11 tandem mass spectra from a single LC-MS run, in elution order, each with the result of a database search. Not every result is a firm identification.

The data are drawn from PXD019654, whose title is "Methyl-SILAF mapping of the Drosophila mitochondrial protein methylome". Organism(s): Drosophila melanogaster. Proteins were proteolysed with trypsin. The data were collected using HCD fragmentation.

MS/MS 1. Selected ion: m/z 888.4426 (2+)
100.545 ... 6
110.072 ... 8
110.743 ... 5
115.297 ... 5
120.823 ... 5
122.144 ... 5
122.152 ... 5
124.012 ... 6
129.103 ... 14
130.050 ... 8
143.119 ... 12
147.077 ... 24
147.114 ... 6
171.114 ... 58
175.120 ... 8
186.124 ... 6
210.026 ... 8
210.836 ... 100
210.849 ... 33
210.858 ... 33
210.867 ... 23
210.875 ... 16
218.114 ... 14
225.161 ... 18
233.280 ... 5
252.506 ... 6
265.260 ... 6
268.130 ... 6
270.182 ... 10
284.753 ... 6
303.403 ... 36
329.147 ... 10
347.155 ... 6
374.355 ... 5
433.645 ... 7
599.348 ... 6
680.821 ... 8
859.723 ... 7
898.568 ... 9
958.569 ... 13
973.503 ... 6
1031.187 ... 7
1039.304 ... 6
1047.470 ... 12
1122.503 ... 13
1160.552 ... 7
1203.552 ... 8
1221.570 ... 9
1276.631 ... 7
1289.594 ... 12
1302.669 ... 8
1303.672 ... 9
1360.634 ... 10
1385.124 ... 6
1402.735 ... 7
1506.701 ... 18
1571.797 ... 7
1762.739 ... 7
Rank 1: VAVPSTVHC[Carbamidomethyl]DHLIEAQ
Estimated probability: 99%
Mods: carbamidomethylation on C9; Elemental formula: C76H122N22O25S
Peak identities:
- imm H, 110.072
- y1-NH3, 130.050
- a2, 143.119
- y1, 147.077
- b2, 171.114
- y2, 218.114
- b3, 270.182
- y3-H2O, 329.147
- y3, 347.155
- y9, 1122.503
- b11, 1203.552
- y10, 1221.570
- y13, 1506.701

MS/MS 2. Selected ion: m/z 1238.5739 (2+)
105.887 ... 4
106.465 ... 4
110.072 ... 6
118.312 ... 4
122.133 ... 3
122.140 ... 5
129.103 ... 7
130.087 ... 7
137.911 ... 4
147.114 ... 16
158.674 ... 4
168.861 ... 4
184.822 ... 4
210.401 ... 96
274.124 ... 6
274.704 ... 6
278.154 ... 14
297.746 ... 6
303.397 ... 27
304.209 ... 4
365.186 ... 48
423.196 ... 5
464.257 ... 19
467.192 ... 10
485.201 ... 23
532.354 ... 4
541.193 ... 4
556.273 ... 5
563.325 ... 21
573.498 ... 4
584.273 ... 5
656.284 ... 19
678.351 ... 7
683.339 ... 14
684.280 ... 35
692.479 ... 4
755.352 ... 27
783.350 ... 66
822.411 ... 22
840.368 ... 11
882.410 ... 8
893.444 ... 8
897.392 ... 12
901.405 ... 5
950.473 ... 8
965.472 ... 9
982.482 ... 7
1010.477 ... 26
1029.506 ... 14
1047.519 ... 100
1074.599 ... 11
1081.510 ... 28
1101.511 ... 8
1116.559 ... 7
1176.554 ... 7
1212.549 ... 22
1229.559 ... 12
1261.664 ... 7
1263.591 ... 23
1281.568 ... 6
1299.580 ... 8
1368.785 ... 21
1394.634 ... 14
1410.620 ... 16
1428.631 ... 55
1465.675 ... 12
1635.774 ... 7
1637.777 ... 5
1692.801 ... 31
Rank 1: LC[Carbamidomethyl]SGEHVGGLAMSEPGAGSDVVSMK with an M+1 precursor
Estimated probability: 99%
Mods: carbamidomethylation on C2; Elemental formula: C101H167N29O37S3; Species: Drosophila melanogaster
Peak identities:
- imm H, 110.072
- y1-H2O, 129.103
- y1-NH3, 130.087
- y1, 147.114
- b2, 274.124
- y2, 278.154
- y3, 365.186
- y4, 464.257
- internal PGAGSD, 485.201
- y5, 563.325
- a6, 656.284
- y6, 678.351
- b6, 684.280
- a7, 755.352
- b7, 783.350
- y8, 822.411
- b8, 840.368
- y9, 893.444
- b9, 897.392
- y10, 950.473
- a10, 982.482
- b10, 1010.477
- y11-H2O, 1029.506
- y11, 1047.519
- b11, 1081.510
- y23 2+, 1101.511
- y12, 1176.554
- b12, 1212.549
- prec-NH3 2+, 1229.559
- y13, 1263.591
- b13-H2O, 1281.568
- b13, 1299.580
- y14, 1394.634
- b14-H2O, 1410.620
- b14, 1428.631
- y15, 1465.675
- y17, 1635.774
- y18, 1692.801

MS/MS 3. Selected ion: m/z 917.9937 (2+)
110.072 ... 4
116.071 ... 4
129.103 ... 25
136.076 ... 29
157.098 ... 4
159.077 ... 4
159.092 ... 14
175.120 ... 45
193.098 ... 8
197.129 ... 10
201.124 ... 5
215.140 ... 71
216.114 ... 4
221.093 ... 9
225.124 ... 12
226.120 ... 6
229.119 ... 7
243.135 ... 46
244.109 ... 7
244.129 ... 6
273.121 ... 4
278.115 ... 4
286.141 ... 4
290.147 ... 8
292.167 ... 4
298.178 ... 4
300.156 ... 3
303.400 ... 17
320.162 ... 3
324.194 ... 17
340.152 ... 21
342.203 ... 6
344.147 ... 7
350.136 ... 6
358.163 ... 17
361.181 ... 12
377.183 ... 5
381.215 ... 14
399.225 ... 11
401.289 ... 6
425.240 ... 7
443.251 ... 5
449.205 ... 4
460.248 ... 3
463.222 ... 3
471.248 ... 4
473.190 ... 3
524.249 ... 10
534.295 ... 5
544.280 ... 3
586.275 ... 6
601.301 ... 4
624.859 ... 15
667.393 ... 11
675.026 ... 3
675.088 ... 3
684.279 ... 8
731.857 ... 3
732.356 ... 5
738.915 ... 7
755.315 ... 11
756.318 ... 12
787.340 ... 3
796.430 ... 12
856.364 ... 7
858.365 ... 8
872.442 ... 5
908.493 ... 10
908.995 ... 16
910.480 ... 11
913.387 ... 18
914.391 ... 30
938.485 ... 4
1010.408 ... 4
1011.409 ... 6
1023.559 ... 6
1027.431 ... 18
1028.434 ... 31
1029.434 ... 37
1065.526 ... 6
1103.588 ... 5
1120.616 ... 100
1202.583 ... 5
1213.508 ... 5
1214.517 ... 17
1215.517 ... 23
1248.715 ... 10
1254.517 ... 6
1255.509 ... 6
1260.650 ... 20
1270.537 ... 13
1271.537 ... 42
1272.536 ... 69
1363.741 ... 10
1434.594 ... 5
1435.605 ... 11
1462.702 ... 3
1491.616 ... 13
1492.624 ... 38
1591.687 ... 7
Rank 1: ELDLDKPLNEHELIR with an M+1 precursor
Estimated probability: 99%
Mods: none; Elemental formula: C80H132N22O27; Species: Drosophila melanogaster
Peak identities:
- imm H, 110.072
- y1, 175.120
- a2, 215.140
- b2-H2O, 225.124
- b2, 243.135
- b3-H2O, 340.152
- internal LDL, 342.203
- internal DLD, 344.147
- b3, 358.163
- y3, 401.289
- a4, 443.251
- b4, 471.248
- b5, 586.275
- y10 2+, 624.859
- y5, 667.393
- y12 2+, 738.915
- y6, 796.430
- prec-H2O 2+, 908.493
- prec-H2O 2+ 13C, 908.995
- y7, 910.480
- y8, 1023.559
- y9-NH3, 1103.588
- y9, 1120.616
- y10, 1248.715
- y11, 1363.741

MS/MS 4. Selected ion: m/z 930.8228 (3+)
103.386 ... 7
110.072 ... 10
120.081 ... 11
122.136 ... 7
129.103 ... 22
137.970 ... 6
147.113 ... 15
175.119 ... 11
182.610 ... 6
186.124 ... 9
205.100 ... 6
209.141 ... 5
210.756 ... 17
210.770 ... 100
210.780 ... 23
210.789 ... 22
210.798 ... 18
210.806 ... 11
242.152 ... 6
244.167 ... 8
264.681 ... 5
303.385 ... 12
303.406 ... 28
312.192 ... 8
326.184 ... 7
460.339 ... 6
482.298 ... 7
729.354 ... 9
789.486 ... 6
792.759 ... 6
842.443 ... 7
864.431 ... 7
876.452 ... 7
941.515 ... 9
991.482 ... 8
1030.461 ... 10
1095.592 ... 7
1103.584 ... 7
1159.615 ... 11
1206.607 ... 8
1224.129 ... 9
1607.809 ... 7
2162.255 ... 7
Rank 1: GTGKEQQIVIQSSGGLSKDEIENMIK with an M+1 precursor
Estimated probability: 80%
Not ruled out: GTGKEQQIVIQ[Deamidated]SSGGLSKDEIENMIK, probability 10%
Deamidation and a 13C precursor both add about 1 Da.
Species: Drosophila melanogaster
Peak identities, taking the likeliest candidate:
- y1-H2O, 129.103
- y1, 147.113
- b4-H2O, 326.184
- b7, 729.354
- b8, 842.443
- y7, 876.452
- b9, 941.515
- y8, 991.482
- y10, 1206.607
- y15, 1607.809

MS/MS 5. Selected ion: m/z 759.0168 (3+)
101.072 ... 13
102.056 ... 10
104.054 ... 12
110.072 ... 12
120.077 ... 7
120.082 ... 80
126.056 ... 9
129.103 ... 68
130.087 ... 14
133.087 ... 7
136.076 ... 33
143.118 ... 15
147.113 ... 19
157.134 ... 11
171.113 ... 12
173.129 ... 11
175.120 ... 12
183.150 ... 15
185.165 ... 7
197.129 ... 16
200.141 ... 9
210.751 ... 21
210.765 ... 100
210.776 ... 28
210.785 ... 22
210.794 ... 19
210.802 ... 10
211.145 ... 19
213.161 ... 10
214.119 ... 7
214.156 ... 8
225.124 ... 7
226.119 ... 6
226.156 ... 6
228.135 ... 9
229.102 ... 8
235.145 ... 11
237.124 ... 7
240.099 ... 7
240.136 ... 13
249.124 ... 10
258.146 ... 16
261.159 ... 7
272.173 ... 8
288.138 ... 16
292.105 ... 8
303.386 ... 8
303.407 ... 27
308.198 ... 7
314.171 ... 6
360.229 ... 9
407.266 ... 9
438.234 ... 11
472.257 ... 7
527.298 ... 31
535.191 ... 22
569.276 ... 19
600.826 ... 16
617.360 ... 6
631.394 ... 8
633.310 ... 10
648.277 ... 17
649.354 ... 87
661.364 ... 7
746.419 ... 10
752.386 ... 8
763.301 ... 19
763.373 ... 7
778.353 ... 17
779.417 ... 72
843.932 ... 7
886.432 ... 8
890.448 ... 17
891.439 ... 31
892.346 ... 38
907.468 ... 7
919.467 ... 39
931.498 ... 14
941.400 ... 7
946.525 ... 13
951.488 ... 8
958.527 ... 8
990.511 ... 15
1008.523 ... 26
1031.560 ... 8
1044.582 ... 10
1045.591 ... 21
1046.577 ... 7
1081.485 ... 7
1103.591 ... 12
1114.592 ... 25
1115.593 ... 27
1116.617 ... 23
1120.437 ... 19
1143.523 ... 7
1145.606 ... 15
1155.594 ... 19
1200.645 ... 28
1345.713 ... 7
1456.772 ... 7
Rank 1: N[Ammonia-loss]GHNEIDEPMFTQPLMYQK
Estimated probability: 55%
Not ruled out: NGHN[Ammonia-loss]EIDEPMFTQPLMYQK, probability 20%; something unlisted, probability 25%
The site of the modification is ambiguous.
Peak identities, taking the likeliest candidate:
- imm Q, 101.072
- imm E, 102.056
- imm M, 104.054
- imm H, 110.072
- imm F, 120.082
- y1-H2O, 129.103
- y1-NH3, 130.087
- imm Y, 136.076
- y1, 147.113
- y2-NH3, 258.146
- b3, 292.105
- y3, 438.234
- b5, 535.191
- y4, 569.276
- internal PLMYQ, 633.310
- b6, 648.277
- b7, 763.301
- y6, 779.417
- y7-NH3, 890.448
- b8, 892.346
- y7, 907.468
- y8-H2O, 990.511
- y8, 1008.523
- b10, 1120.437
- y9, 1155.594

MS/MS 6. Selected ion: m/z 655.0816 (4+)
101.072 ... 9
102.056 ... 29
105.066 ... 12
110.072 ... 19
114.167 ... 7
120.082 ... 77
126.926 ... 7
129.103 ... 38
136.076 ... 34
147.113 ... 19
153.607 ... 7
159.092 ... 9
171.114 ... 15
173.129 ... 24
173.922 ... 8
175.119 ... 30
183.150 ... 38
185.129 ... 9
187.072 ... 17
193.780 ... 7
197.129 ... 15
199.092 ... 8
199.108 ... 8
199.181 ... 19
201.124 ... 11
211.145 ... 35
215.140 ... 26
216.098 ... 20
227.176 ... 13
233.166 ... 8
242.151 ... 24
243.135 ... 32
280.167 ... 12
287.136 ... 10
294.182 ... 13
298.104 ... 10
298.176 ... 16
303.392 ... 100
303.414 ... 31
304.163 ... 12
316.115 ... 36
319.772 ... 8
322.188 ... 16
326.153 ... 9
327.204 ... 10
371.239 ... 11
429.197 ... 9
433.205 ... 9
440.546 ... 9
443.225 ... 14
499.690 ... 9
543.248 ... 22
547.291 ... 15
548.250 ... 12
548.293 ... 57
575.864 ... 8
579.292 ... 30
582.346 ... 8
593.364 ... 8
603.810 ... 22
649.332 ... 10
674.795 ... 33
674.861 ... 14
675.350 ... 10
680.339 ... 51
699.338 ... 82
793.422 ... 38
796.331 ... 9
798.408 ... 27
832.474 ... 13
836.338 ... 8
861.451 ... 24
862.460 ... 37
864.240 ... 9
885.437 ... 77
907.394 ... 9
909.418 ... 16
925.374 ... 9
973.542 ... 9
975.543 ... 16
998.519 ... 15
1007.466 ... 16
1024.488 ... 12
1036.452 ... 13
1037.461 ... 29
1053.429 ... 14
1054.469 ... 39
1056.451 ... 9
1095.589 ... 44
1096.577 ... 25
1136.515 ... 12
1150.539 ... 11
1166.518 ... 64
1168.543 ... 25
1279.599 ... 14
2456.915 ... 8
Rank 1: LPDHVSMEEGALLEPLSVGVHAC[Carbamidomethyl]R with an M+1 precursor
Estimated probability: 99%
Mods: carbamidomethylation on C23; Elemental formula: C112H182N32O36S2; Species: Drosophila melanogaster
Peak identities:
- imm E, 102.056
- imm H, 110.072
- y1, 175.119
- a2, 183.150
- b2, 211.145
- internal GAL, 242.151
- internal EEG-H2O, 298.104
- a3, 298.176
- internal EEG, 316.115
- y8 2+, 443.225
- y4, 543.248
- b10 2+, 548.250
- y10 2+, 548.293
- y11-H2O 2+, 603.810
- b6, 649.332
- y6, 699.338
- y7, 798.408
- y8, 885.437
- b8, 909.418
- y9, 998.519
- b11, 1166.518
- b12, 1279.599

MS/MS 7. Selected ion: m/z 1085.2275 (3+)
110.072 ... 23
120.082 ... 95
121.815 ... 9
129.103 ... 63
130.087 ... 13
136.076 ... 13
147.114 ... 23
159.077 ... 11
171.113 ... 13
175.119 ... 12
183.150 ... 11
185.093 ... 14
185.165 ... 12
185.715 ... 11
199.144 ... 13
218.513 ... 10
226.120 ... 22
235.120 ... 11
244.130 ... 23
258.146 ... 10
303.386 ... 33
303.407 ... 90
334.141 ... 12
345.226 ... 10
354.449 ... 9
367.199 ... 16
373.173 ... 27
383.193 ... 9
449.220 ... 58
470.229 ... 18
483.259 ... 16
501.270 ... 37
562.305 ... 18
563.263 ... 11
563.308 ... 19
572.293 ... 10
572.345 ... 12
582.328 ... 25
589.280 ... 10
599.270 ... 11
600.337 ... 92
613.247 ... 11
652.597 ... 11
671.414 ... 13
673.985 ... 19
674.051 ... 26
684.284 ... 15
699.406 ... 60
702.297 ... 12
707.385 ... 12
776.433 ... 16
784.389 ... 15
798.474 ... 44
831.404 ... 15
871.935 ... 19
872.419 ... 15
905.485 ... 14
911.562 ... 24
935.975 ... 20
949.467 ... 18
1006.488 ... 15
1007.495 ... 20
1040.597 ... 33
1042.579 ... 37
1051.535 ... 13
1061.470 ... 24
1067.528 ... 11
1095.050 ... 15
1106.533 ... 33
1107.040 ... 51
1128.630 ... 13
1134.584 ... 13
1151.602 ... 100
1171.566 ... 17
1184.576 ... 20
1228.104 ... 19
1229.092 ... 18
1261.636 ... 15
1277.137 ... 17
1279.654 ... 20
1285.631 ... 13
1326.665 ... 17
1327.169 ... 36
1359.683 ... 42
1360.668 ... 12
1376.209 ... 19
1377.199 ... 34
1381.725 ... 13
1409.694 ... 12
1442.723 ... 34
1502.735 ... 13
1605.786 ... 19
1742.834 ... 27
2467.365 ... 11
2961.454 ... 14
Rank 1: LGSDKVVVLEPEDKHYYQPMFTLIGGGMK with an M+2 precursor
Estimated probability: 99%
Mods: none; Elemental formula: C148H231N35O43S2; Species: Drosophila melanogaster
Peak identities:
- imm H, 110.072
- imm F, 120.082
- y1-H2O, 129.103
- y1-NH3, 130.087
- imm Y, 136.076
- y1, 147.114
- b2, 171.113
- internal VV, 199.144
- internal QP, 226.120
- internal DK, 244.130
- b3, 258.146
- b4, 373.173
- y5, 449.220
- internal PEDK, 470.229
- b5-H2O, 483.259
- b5, 501.270
- y6, 562.305
- y6 13C, 563.308
- a6, 572.345
- b6-H2O, 582.328
- b6, 600.337
- a7, 671.414
- b7, 699.406
- y8, 776.433
- b8, 798.474
- y15 2+, 871.935
- b16 2+, 905.485
- b9, 911.562
- y16 2+, 935.975
- b10, 1040.597
- y19 2+, 1106.533
- y19 2+ 13C, 1107.040
- y11-NH3, 1134.584
- y11, 1151.602
- y12-H2O, 1261.636
- y22 2+, 1277.137
- y12, 1279.654
- y23 2+, 1326.665
- y23 2+ 13C, 1327.169
- y24 2+, 1376.209
- b13, 1381.725
- y13, 1442.723
- y14, 1605.786
- y15, 1742.834

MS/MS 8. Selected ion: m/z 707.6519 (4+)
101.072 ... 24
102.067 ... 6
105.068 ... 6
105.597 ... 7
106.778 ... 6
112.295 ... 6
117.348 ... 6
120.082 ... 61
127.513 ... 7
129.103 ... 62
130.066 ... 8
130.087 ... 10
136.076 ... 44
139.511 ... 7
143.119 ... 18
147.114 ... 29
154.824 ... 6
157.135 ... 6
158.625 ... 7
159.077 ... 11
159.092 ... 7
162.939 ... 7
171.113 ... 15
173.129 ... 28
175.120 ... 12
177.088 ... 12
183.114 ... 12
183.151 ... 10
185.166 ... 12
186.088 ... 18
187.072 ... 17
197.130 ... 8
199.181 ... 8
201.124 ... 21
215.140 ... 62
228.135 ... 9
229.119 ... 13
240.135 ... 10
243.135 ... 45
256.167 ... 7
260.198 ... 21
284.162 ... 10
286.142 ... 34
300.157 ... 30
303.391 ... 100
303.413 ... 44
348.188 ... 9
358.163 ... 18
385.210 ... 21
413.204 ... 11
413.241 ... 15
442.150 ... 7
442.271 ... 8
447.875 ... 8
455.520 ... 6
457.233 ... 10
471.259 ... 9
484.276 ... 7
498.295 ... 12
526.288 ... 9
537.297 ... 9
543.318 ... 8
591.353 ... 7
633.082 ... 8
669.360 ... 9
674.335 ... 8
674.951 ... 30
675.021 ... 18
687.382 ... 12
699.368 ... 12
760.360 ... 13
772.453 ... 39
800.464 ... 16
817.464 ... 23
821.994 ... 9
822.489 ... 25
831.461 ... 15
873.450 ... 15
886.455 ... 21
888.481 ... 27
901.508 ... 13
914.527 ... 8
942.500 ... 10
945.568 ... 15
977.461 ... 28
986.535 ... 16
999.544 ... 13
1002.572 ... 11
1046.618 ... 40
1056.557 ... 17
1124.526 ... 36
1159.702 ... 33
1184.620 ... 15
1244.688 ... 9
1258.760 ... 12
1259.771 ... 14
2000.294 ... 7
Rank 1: LEDVKVSDLGQVGEVVITKDDTLLLK with an M+1 precursor
Estimated probability: 99%
Mods: none; Elemental formula: C125H216N30O43; Species: Drosophila melanogaster
Peak identities:
- imm Q, 101.072
- y1-H2O, 129.103
- y1-NH3, 130.087
- y1, 147.114
- a2, 215.140
- b2, 243.135
- y2, 260.198
- b5-H2O 2+, 284.162
- internal DLG, 286.142
- b3, 358.163
- internal VGEV, 385.210
- internal DVKV, 442.271
- b4, 457.233
- y14 2+, 772.453
- y7, 817.464
- y15 2+, 821.994
- y15 2+ 13C, 822.489
- b8, 886.455
- y17 2+, 914.527
- y8, 945.568
- b9, 999.544
- y9, 1046.618
- b10, 1056.557
- y10, 1159.702
- b11, 1184.620
- y11, 1258.760
- y11 13C, 1259.771

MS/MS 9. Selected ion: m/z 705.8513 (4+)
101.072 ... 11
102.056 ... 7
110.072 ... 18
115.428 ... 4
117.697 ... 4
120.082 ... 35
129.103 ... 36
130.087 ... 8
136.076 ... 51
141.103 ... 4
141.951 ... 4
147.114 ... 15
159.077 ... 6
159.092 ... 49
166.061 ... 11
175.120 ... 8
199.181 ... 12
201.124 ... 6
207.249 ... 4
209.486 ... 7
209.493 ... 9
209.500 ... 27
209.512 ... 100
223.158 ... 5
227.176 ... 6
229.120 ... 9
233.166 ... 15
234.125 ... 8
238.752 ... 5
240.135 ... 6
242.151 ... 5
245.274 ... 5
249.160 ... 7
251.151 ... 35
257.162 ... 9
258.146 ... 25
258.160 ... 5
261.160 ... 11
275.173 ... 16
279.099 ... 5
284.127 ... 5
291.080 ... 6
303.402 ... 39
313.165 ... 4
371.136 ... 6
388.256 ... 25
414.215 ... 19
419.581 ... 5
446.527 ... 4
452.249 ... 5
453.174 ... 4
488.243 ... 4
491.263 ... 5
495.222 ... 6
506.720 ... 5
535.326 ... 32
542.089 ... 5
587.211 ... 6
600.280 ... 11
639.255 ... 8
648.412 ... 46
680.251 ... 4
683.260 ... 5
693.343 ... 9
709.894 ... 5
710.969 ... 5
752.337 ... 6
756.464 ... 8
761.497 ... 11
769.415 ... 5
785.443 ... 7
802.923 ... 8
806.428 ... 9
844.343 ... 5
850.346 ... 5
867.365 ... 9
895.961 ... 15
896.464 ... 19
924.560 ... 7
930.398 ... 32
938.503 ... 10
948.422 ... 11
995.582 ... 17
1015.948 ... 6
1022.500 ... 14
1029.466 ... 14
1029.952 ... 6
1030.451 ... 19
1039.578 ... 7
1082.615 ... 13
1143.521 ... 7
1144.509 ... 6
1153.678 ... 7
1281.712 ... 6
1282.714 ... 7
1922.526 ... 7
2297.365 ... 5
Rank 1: IHYADTGDGVWGEHEIDYILFLQK with an M+1 precursor
Estimated probability: 99%
Mods: none; Elemental formula: C131H187N31O39
Peak identities:
- imm Q, 101.072
- imm E, 102.056
- imm H, 110.072
- imm F, 120.082
- y1-H2O, 129.103
- y1-NH3, 130.087
- imm Y, 136.076
- y1, 147.114
- internal TG, 159.077
- imm W, 159.092
- internal IL-CO, 199.181
- internal ID-CO, 201.124
- a2, 223.158
- internal IL, 227.176
- internal ID, 229.120
- internal LF-CO, 233.166
- b4-H2O 2+, 234.125
- internal LQ, 242.151
- b2, 251.151
- y2-H2O, 257.162
- y2-NH3, 258.146
- internal LF, 261.160
- y2, 275.173
- internal DY, 279.099
- y3, 388.256
- b3, 414.215
- internal GEHE, 453.174
- internal HEID, 495.222
- y4, 535.326
- b5, 600.280
- y5, 648.412
- y11 2+, 709.894
- y6, 761.497
- y13 2+, 802.923
- y14 2+, 895.961
- y14 2+ 13C, 896.464
- y7, 924.560
- b9, 930.398
- b17 2+, 948.422
- b10, 1029.466
- b18 2+, 1029.952
- b18 2+ 13C, 1030.451
- y8, 1039.578
- y10, 1281.712
- y10 13C, 1282.714

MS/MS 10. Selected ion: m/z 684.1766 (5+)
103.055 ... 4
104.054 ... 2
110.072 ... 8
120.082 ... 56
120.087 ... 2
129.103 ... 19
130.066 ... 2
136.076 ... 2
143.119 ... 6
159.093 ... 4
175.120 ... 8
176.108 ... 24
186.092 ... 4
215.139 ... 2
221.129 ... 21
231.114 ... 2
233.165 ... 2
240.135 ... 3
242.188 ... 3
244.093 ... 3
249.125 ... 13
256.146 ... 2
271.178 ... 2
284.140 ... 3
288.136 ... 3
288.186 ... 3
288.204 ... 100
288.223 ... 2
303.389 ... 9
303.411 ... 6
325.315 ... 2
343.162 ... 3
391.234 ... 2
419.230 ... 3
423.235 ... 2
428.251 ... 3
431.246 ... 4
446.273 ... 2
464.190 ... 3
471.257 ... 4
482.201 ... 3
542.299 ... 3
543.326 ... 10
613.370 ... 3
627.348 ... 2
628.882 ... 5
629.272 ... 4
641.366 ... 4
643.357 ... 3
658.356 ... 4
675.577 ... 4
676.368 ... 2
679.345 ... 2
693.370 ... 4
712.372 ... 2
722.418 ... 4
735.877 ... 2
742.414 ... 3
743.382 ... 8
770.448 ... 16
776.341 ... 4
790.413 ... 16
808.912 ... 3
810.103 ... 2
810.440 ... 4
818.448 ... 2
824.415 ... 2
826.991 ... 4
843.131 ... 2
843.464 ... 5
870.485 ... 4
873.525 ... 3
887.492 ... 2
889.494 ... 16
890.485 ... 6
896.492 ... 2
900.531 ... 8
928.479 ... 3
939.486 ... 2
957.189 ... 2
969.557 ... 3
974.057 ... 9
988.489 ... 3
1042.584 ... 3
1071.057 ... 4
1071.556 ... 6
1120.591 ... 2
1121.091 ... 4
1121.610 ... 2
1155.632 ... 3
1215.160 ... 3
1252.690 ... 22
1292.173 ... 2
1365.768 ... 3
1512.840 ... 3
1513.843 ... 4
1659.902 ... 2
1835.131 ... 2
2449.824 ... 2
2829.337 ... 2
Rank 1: FTGIKENVVGEGTHFFIPWVQRPIIFDIR with an M+1 precursor
Estimated probability: 99%
Mods: none; Elemental formula: C163H243N41O40; Species: Drosophila melanogaster
Peak identities:
- imm H, 110.072
- imm F, 120.082
- imm W, 159.093
- y1, 175.120
- a2, 221.129
- b2-H2O, 231.114
- internal IK, 242.188
- internal EN, 244.093
- b2, 249.125
- internal PW-CO, 256.146
- y2-NH3, 271.178
- internal PW, 284.140
- b3-H2O, 288.136
- y2, 288.204
- internal ENV, 343.162
- a4, 391.234
- b4, 419.230
- internal GIKE, 428.251
- internal KENV, 471.257
- y10 2+, 628.882
- b6-H2O, 658.356
- b6, 676.368
- y12 2+, 770.448
- b7, 790.413
- b15 2+, 808.912
- y20 3+, 810.103
- y20 3+ 13C, 810.440
- y13 2+, 826.991
- y21 3+, 843.131
- y21 3+ 13C, 843.464
- y7, 873.525
- b8, 889.494
- y14 2+, 900.531
- y24 3+, 957.189
- y15 2+, 974.057
- y16 2+, 1042.584
- b19-H2O 2+, 1071.556
- b20-H2O 2+, 1121.091
- y18 2+, 1121.610

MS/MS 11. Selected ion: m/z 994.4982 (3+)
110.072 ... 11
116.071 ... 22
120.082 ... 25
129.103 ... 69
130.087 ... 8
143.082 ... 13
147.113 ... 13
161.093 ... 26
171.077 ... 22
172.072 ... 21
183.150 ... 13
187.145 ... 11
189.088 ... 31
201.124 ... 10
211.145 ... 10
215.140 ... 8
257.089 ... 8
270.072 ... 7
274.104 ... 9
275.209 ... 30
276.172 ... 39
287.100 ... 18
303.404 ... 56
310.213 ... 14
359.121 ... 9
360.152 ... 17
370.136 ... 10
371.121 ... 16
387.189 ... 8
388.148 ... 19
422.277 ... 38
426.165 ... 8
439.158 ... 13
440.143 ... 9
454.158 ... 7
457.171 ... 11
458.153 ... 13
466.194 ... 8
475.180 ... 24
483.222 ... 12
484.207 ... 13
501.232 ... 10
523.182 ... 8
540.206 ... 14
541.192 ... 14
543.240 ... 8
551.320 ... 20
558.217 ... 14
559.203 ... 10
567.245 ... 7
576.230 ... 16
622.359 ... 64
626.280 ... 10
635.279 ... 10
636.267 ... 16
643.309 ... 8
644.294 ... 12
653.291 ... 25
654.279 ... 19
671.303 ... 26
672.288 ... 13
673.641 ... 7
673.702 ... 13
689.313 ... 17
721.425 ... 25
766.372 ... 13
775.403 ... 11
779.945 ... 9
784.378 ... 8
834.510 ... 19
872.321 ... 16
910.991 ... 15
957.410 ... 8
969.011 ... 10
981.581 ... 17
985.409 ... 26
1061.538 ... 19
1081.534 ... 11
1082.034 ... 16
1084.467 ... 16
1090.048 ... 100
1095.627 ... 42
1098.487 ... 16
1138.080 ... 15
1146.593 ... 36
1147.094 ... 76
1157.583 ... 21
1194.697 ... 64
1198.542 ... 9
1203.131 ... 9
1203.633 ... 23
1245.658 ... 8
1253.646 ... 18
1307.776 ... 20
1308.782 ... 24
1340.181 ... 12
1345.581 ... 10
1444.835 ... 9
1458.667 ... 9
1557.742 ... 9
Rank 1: STNGDTLLGGEDFDNHIVNFLVAEFKK with an M+1 precursor
Estimated probability: 99%
Mods: none; Elemental formula: C133H202N34O44; Species: Drosophila melanogaster
Peak identities:
- imm H, 110.072
- imm F, 120.082
- y1-H2O, 129.103
- y1-NH3, 130.087
- y1, 147.113
- a2, 161.093
- b2-H2O, 171.077
- internal NG, 172.072
- internal TL-CO, 187.145
- b2, 189.088
- internal TL, 215.140
- internal GDT, 274.104
- y2, 275.209
- internal FK, 276.172
- internal NGD, 287.100
- internal GGED, 359.121
- b4, 360.152
- internal GDTL, 387.189
- internal TNGD, 388.148
- y3, 422.277
- b5-H2O, 457.171
- b5-NH3, 458.153
- b5, 475.180
- y4, 551.320
- b6-H2O, 558.217
- b6-NH3, 559.203
- b6, 576.230
- y5, 622.359
- b7-H2O, 671.303
- b7-NH3, 672.288
- b7, 689.313
- y6, 721.425
- y13 2+, 779.945
- y7, 834.510
- y15 2+, 910.991
- y8, 981.581
- y18 2+, 1061.538
- y19-NH3 2+, 1081.534
- y19-NH3 2+ 13C, 1082.034
- y19 2+, 1090.048
- y9, 1095.627
- y20-NH3 2+, 1138.080
- y20 2+, 1146.593
- y20 2+ 13C, 1147.094
- y10, 1194.697
- y21 2+, 1203.131
- y21 2+ 13C, 1203.633
- y22 2+, 1253.646
- y11, 1307.776
- y11 13C, 1308.782
- y12, 1444.835